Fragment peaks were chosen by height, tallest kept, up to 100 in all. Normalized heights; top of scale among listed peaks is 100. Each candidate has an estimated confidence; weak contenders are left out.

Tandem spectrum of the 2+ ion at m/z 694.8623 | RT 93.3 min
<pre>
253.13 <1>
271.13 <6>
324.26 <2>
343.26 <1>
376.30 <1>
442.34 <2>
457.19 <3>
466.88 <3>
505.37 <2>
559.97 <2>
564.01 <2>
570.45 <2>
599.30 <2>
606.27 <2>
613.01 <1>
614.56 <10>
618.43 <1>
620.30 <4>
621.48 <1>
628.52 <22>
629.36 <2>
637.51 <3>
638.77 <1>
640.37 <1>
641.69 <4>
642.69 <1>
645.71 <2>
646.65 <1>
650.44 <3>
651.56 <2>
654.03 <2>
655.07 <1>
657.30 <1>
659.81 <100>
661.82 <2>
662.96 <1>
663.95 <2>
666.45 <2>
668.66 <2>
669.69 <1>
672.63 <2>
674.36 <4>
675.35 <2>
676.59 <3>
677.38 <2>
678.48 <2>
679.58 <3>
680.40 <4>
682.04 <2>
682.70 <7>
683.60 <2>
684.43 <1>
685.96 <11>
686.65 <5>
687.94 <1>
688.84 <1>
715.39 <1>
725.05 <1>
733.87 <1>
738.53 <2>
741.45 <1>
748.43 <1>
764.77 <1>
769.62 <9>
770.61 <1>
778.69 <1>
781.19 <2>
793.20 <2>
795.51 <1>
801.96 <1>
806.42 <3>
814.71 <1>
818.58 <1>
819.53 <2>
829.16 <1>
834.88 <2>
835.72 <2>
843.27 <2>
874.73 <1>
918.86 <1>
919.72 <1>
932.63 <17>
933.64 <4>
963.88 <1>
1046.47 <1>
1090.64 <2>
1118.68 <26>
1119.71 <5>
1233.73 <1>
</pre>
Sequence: [TMT6plex]-LVQAQYWHD, near certain
Modified residues: a TMT 6/10/11-plex tag on the N-terminus
Chemical formula: C62[13C]4H94N15[15N]O17
Precursor mass error: +0.9 ppm
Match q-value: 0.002
Source protein: Palmitoyl-protein thioesterase 1 (Ppt1, O88531)
Position in protein: 180-188
Taxon: Mus musculus
Neutral mass: 1387.710 Da
Stretches of unproven order: L1-Q3, A4-Q5
Annotation: b7 1118.68; b8++ 628.52; b6 932.63; parent-H2O++ 685.96; b5 769.62; y2 271.13; b7 isotope 1119.71; b6 isotope 933.64; y4 620.30; y3 457.19; b3 570.45; y4 isotope 621.48; b5 isotope 770.61

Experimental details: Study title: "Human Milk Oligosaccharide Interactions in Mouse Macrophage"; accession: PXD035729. The sample derives from Mus musculus. Experimental condition: strain: RAW 264.7; material: macrophage cells; extract: streptavidin enrichment of probe-crosslinked proteins. Protease for the digest: trypsin. Which fragmentation method? CID. Fragment masses are of low resolution, good to about 0.5 m/z.